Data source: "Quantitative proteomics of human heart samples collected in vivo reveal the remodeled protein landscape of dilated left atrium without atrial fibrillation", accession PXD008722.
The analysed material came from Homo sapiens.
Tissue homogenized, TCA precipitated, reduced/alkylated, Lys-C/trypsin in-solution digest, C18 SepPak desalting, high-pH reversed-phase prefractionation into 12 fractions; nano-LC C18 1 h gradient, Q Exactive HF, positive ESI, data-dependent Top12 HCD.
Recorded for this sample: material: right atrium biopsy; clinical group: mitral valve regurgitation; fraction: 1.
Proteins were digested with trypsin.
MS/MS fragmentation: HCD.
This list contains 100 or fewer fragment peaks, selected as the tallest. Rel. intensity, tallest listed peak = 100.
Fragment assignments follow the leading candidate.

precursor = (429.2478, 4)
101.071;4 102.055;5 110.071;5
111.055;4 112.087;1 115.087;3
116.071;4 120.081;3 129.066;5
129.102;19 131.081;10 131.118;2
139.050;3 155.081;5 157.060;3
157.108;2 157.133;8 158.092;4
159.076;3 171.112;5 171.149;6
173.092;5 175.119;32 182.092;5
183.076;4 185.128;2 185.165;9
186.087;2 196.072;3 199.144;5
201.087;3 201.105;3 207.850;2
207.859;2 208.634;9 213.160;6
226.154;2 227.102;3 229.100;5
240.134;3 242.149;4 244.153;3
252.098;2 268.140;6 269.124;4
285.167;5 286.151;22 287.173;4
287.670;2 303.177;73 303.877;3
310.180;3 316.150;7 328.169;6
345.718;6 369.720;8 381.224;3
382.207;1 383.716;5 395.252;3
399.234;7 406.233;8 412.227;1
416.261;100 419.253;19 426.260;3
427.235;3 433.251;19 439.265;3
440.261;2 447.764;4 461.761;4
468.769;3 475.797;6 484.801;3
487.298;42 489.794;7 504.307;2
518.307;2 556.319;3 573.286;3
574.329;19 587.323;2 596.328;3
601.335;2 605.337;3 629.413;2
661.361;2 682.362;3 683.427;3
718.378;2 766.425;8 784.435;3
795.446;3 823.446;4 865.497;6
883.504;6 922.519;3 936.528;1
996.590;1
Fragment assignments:
175.12	y1 +R
303.18	y2 +Q
416.26	y3 +L
208.63	y3^2
487.30	y4 +A
244.15	y4^2
574.33	y5 +S
287.67	y5^2
661.36	y6 +S
718.38	y7 +G
201.09	b2 +EA
784.44	b7
883.50	b8 +V
996.59	b9 +L
157.11	y1-H2O
158.09	y1-NH3
285.17	y2-H2O
286.15	y2-NH3
399.23	y3-NH3
556.32	y5-H2O
183.08	b2-H2O
439.27	b4-H2O
766.43	b7-H2O
383.72	b7-H2O^2
865.50	b8-H2O
433.25	b8-H2O^2
489.79	b9-H2O^2
518.31	b10-H2O^2
605.34	b12-H2O^2
102.06	a1
173.09	a2
131.08	int(SA-CO)
157.13	int(AL-CO)
159.08	int(SA)
171.11	int(LG)
171.15	int(VV-CO)
185.13	int(AL)
185.17	int(VL-CO)
199.14	int(VV)
201.11	int(PM-CO)
213.16	int(VL)
226.15	int(KP)
229.10	int(PM)
242.15	int(LQ)
328.17	int(PMV)
427.24	int(PMVV)
101.07	Imm-Q
112.09	Imm-R-NH3
Top hit: EAKKPMVVLGSSALQR
Estimated confidence: high
Next best: none
Modifications: none
Molecular formula: C74H132N22O22S
Precursor mass error: +0.8 ppm
Bond coverage: 10 of 15
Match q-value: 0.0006
Protein: NADH-ubiquinone oxidoreductase 75 kDa subunit, mitochondrial (NDUFS1, P28331)
Organism: Homo sapiens